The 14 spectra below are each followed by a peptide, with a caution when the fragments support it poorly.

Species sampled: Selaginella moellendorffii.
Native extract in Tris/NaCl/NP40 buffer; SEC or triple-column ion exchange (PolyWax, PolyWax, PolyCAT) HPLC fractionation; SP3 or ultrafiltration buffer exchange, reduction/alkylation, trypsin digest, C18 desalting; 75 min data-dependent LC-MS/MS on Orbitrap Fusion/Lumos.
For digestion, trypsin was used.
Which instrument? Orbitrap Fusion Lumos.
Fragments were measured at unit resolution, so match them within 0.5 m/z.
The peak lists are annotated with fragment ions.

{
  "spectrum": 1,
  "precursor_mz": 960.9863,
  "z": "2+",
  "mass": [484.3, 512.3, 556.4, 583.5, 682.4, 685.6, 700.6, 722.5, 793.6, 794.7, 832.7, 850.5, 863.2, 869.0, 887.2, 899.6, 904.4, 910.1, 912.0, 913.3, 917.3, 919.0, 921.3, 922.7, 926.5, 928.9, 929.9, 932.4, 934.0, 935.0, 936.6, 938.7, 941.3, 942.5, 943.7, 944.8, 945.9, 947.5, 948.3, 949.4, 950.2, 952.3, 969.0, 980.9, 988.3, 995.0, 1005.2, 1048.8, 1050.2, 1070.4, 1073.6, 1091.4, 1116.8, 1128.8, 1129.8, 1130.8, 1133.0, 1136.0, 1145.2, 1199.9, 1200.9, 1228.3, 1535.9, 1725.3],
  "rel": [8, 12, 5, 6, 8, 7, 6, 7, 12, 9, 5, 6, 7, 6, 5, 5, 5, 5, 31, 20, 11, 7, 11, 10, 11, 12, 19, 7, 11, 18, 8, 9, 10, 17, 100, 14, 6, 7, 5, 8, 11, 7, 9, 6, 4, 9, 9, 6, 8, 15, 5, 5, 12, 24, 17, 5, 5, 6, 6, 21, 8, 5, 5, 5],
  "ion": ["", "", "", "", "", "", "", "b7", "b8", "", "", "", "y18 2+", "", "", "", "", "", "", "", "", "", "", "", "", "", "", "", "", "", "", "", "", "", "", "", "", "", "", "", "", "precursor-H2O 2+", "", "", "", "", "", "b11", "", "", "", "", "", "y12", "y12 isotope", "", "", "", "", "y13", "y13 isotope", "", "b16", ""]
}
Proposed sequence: VPPAEEVAPSAEEASAPAAK
ID confidence: very low
Observed mass: 1919.958 Da

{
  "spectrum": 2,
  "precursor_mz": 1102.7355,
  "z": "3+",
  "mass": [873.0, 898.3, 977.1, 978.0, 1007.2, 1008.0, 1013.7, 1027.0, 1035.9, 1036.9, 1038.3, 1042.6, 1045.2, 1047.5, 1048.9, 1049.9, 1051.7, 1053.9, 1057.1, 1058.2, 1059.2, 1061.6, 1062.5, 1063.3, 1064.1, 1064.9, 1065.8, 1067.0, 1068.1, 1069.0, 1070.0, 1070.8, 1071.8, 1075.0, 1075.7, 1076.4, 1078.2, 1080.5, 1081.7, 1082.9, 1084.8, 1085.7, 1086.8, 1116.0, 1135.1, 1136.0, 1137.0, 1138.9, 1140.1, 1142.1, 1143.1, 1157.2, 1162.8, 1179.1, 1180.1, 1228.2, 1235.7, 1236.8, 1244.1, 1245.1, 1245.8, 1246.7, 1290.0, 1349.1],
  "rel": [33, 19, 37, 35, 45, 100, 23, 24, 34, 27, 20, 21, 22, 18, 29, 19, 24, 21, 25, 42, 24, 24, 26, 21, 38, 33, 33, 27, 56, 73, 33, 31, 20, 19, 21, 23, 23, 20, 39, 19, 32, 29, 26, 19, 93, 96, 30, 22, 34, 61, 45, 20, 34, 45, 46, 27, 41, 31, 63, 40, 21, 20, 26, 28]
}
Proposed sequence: unidentified
Observed mass: 3305.185 Da

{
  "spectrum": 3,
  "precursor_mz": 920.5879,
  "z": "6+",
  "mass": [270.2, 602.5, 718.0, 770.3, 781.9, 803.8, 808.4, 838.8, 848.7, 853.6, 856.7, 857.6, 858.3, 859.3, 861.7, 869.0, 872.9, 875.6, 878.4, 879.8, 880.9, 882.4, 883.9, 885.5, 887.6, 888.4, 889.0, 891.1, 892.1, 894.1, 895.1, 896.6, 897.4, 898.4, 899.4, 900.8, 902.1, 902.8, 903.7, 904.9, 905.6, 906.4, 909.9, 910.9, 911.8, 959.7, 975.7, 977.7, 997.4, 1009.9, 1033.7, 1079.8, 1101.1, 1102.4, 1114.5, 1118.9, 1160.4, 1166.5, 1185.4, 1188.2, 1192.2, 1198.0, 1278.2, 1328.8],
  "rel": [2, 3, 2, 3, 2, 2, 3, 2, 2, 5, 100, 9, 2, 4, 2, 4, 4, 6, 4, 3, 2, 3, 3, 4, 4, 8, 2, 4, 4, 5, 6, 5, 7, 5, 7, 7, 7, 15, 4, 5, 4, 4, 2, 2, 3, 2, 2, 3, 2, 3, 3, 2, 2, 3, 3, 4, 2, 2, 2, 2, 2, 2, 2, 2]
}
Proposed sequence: unidentified
Observed mass: 5517.484 Da

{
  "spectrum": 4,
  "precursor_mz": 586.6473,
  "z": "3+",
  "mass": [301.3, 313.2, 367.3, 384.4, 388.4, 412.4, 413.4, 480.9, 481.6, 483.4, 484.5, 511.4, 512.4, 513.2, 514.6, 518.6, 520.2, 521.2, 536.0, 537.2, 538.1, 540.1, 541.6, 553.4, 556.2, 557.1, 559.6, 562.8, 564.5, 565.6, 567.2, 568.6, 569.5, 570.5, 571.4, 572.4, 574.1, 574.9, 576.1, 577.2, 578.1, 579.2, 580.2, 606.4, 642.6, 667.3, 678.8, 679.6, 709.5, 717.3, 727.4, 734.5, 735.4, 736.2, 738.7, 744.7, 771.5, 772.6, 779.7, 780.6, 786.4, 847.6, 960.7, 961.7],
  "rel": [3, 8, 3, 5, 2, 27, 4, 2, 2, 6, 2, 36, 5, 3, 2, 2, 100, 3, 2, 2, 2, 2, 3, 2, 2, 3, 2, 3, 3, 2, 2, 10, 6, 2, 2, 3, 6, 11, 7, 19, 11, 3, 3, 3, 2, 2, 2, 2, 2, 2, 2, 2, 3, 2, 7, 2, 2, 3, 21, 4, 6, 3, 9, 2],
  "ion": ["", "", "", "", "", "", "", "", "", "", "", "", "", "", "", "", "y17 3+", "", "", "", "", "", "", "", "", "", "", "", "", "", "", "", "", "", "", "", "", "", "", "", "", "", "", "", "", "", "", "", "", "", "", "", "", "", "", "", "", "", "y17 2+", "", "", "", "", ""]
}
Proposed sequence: KAAAARGGGAVTGTDADLR
ID confidence: very low
Alternatives: NLWRSSGWM[+15.9949]LVHKK, very low
Observed mass: 1756.920 Da

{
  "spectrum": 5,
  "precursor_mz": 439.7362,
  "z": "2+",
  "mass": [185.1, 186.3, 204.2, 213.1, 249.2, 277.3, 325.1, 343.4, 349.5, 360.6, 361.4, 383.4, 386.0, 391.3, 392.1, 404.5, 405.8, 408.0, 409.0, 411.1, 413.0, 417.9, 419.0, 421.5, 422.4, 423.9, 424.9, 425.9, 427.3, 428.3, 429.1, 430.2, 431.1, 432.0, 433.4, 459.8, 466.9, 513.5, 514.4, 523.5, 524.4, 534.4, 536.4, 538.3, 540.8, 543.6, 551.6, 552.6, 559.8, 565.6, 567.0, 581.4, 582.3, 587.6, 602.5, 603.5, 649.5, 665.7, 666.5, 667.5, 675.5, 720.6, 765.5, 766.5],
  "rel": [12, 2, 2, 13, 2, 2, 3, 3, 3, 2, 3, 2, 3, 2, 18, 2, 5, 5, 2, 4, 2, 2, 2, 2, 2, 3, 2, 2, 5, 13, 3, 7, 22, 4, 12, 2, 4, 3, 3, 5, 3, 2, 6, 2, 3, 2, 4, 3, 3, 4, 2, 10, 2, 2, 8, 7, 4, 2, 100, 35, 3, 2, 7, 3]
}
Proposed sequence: no confident match
Observed mass: 877.458 Da

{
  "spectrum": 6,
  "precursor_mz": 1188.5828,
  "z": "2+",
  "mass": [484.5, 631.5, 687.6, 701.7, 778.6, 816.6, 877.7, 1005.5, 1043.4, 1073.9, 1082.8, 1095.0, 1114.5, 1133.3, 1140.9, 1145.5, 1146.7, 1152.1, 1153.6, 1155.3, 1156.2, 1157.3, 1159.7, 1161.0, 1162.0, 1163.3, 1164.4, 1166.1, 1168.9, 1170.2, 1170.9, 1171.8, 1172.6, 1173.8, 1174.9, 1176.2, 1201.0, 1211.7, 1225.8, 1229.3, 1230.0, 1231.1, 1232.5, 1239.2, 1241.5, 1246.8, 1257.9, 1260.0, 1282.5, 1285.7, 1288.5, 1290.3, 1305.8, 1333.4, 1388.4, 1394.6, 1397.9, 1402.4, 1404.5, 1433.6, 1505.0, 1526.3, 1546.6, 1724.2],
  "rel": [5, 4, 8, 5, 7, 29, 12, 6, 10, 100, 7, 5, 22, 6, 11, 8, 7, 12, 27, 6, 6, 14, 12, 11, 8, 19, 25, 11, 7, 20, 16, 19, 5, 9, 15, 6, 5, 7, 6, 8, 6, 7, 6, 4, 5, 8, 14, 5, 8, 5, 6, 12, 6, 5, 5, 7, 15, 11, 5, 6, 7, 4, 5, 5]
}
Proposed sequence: no peptide assigned
Observed mass: 2375.151 Da

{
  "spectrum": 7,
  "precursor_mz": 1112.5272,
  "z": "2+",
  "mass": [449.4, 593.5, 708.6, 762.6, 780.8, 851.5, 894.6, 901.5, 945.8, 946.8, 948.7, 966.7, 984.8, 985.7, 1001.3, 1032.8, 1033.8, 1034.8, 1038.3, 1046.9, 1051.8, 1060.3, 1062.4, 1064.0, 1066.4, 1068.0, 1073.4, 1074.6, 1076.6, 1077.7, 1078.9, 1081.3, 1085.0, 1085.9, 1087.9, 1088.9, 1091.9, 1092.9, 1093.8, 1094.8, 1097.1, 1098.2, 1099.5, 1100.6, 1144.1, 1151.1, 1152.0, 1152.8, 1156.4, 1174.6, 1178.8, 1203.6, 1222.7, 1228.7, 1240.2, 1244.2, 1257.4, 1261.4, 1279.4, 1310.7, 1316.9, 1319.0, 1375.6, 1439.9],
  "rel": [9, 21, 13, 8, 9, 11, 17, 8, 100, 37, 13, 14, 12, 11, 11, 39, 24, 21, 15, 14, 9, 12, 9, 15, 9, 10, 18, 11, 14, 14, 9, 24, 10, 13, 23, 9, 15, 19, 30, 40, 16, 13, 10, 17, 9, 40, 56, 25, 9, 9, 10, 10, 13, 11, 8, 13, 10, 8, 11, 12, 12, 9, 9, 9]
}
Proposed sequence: none found
Observed mass: 2223.040 Da

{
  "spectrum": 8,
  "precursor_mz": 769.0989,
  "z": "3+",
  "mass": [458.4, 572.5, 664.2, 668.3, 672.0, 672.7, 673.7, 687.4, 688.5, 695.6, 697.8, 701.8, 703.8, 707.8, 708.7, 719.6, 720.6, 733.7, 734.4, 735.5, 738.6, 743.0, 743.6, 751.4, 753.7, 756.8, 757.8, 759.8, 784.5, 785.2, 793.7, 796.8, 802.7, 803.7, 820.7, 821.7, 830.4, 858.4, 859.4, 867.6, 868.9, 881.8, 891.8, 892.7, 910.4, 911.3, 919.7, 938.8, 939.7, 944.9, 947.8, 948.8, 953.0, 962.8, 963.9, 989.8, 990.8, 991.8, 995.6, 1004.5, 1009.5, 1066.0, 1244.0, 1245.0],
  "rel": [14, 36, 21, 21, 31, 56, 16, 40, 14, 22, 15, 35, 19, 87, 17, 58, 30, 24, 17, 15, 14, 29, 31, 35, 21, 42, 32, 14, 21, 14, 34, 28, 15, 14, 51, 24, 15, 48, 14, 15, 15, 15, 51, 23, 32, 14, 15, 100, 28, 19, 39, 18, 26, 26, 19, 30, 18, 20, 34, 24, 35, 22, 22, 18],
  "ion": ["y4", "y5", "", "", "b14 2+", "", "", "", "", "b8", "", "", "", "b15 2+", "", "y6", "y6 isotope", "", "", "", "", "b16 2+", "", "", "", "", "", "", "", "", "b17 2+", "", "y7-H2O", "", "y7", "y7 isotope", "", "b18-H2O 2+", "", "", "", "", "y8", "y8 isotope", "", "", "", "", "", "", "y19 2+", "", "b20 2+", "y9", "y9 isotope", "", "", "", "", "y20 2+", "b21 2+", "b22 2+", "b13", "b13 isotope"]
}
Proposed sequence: ALLIGGGIANFTDVAATFNGIIR via the M+1 peak
ID confidence: high
Mods: none
Formula: C105H170N28O30
Share of listed intensity explained: 44%
Observed mass: 2304.275 Da (M+1 peak)
Residues whose order the peaks leave open: A1-L3, G5-I8, A9-D13

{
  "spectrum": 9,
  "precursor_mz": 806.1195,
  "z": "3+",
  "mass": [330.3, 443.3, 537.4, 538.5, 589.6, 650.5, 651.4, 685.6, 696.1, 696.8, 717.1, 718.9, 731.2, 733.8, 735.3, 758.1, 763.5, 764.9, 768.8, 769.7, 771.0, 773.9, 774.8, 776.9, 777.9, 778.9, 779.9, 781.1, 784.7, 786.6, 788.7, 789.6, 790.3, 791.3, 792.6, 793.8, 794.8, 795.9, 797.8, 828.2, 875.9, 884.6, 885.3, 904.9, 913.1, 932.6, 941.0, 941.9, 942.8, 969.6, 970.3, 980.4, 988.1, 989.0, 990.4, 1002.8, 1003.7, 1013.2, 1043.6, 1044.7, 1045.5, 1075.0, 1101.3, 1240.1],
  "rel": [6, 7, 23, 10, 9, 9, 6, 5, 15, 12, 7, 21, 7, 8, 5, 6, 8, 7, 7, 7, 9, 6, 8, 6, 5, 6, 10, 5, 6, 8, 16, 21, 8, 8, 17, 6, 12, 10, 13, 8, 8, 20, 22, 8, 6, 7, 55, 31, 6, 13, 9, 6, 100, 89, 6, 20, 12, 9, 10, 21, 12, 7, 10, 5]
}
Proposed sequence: not identified
Observed mass: 2415.337 Da

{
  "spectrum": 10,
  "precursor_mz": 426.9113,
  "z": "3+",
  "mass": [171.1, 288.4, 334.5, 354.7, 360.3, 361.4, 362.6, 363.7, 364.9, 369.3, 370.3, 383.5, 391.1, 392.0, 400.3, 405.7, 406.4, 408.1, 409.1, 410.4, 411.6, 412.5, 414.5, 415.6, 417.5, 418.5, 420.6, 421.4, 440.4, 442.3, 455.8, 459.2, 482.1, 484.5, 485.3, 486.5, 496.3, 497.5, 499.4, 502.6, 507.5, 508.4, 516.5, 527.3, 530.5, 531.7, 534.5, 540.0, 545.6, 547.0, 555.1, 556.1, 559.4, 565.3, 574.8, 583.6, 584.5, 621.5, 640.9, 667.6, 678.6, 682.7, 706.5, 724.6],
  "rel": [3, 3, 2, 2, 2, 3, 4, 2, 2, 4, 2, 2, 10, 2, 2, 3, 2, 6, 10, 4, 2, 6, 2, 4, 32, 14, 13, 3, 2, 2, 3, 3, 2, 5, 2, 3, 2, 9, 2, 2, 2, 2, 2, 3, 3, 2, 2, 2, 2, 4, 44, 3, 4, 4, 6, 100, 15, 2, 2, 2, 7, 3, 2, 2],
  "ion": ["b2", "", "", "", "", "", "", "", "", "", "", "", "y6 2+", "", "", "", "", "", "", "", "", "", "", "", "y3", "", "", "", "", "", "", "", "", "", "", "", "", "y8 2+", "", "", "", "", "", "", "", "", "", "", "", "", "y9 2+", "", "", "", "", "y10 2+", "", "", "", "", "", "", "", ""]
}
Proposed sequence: LGDNVLHIELR
ID confidence: high
Mods: none
Formula: C56H95N17O17
Share of listed intensity explained: 49%
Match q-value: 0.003
Source protein: phosphopantothenoylcysteine decarboxylase (SELMODRAFT_180736, D8RM99)
Species: Selaginella moellendorffii
Observed mass: 1277.712 Da
Residues whose order the peaks leave open: N4-V5, L6-I8, E9-R11

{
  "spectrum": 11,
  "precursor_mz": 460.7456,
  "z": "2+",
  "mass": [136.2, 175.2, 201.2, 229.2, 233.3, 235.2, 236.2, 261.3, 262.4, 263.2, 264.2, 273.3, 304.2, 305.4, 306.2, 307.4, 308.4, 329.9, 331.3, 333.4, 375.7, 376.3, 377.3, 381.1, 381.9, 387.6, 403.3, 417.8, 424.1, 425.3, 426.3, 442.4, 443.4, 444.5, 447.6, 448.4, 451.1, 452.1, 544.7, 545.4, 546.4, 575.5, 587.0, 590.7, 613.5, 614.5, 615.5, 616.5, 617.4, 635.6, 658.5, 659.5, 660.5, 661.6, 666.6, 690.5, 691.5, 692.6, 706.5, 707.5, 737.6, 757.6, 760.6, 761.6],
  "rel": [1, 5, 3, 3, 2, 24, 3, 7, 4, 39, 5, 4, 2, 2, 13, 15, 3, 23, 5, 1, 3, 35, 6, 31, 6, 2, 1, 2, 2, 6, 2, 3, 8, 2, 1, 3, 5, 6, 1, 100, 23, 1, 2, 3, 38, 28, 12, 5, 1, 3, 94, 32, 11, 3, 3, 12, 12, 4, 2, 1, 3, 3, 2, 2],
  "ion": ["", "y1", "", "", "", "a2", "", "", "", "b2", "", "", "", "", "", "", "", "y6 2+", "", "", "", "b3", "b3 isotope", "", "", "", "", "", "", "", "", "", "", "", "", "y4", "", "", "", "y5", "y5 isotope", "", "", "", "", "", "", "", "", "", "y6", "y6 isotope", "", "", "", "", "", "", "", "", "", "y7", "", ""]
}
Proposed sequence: YVLPDGTR
ID confidence: moderate
Observed mass: 919.477 Da

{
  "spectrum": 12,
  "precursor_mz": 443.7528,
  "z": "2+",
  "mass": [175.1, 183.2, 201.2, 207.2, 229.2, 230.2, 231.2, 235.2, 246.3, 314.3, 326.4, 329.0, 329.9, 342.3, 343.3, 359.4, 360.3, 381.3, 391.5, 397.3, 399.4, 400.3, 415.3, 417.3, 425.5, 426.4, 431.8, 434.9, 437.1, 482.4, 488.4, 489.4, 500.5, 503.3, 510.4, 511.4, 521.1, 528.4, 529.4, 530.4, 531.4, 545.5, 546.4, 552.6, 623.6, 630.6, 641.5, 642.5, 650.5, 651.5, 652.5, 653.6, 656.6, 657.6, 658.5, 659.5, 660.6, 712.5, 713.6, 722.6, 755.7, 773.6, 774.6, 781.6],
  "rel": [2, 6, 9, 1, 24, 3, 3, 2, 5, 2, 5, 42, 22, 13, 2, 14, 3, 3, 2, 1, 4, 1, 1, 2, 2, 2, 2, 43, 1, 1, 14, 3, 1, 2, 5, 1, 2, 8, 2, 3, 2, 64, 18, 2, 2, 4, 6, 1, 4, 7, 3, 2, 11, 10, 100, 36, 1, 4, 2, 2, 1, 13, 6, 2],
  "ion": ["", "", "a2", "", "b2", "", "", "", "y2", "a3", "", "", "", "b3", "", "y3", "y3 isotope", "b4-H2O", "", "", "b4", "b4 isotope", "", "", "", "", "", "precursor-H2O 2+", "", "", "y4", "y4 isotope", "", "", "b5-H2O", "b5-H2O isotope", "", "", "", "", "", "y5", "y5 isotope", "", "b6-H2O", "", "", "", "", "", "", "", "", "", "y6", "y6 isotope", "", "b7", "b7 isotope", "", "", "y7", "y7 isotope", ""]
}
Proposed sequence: LDLGELAR
ID confidence: very high
Mods: none
Formula: C38H67N11O13
Share of listed intensity explained: 68%
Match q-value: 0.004
Observed mass: 885.491 Da
Residues whose order the peaks leave open: none

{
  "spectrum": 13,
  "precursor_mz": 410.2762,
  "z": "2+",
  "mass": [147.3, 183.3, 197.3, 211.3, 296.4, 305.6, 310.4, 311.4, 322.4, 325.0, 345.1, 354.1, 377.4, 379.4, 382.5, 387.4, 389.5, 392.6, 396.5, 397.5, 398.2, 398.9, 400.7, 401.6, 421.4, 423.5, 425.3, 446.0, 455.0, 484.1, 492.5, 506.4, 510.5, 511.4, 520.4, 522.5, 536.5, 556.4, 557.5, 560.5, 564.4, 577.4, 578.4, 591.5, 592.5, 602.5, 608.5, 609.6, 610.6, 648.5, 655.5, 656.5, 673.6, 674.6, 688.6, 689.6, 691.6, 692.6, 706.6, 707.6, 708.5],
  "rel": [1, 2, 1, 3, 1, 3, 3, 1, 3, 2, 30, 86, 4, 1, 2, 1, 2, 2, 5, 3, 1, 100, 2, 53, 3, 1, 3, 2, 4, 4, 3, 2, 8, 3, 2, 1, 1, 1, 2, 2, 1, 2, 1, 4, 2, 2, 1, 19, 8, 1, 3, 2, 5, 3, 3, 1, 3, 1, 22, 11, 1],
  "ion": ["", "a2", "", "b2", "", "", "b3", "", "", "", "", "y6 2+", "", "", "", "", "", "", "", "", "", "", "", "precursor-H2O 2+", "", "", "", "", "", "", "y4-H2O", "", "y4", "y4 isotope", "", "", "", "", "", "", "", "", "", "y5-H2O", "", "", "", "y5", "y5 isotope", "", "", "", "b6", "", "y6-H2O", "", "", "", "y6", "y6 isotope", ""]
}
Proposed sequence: IPVLIHK
ID confidence: high
Mods: none
Formula: C40H70N10O8
Share of listed intensity explained: 52%
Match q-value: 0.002
Observed mass: 818.538 Da
Residues whose order the peaks leave open: L4-H6

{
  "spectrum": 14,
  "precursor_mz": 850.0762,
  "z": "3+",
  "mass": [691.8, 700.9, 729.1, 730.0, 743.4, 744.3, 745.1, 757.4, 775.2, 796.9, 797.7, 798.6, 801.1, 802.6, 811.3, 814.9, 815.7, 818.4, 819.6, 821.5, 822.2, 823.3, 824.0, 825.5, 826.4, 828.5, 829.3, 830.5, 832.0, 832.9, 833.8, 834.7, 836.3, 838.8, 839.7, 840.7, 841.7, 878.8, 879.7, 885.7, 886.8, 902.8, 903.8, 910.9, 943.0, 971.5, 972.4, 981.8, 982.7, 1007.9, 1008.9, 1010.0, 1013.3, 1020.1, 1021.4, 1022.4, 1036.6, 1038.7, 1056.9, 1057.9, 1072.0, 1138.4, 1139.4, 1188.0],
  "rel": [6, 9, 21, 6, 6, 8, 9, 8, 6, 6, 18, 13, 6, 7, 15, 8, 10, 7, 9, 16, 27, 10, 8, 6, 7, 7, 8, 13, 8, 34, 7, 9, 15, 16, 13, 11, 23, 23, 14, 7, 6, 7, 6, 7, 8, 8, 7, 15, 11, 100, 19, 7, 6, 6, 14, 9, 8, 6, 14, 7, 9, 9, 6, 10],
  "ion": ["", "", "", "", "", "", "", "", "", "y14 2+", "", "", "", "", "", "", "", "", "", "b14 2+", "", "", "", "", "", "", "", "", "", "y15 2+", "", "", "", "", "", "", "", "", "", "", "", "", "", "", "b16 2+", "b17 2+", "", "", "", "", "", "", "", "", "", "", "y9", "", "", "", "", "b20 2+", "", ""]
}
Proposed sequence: YDHKPEDAQIAMLEENGVAYVR
ID confidence: low
Observed mass: 2547.207 Da